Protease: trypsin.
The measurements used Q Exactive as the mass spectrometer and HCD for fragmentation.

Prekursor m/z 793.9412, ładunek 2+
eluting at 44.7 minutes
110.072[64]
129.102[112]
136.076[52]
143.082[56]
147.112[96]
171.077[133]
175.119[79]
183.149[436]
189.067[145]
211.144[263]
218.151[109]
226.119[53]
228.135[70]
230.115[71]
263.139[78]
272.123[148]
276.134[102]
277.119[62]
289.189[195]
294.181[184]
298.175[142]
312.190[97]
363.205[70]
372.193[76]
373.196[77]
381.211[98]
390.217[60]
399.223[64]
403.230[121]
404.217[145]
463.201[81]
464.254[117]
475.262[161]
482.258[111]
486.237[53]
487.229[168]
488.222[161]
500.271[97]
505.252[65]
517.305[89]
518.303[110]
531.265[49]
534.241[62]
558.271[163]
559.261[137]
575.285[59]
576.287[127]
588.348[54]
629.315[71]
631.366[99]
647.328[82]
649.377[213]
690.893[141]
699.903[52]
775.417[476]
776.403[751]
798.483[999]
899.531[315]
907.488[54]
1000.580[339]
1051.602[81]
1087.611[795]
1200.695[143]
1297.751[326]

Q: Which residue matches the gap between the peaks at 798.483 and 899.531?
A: A residue mass of 101.048, that of threonine (T), matches the observed gap of 101.048.

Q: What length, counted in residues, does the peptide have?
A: 15 amino acid residues.

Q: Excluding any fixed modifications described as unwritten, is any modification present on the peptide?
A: No, none.

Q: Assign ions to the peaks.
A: y1 +R (175.12), y4 +SVN (475.26), y5 +L (588.35), y7 +PL (798.48), y8 +T (899.53), y9 +T (1000.58), y10 +S (1087.61), y11 +L (1200.70), y12 +P (1297.75), y12^2 (649.38), y13^2 +T (699.90), b5 (500.27), y13-H2O^2 (690.89), b2-H2O (171.08), b3-H2O (272.12), b5-H2O (482.26), internal PL-CO (183.15), internal PL (211.14), internal TPL-H2O (294.18), internal PLS (298.18), internal TPL (312.19), internal STPL (399.22)

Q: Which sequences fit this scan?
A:
1. TSTPLSTTPLLSVNR (99%)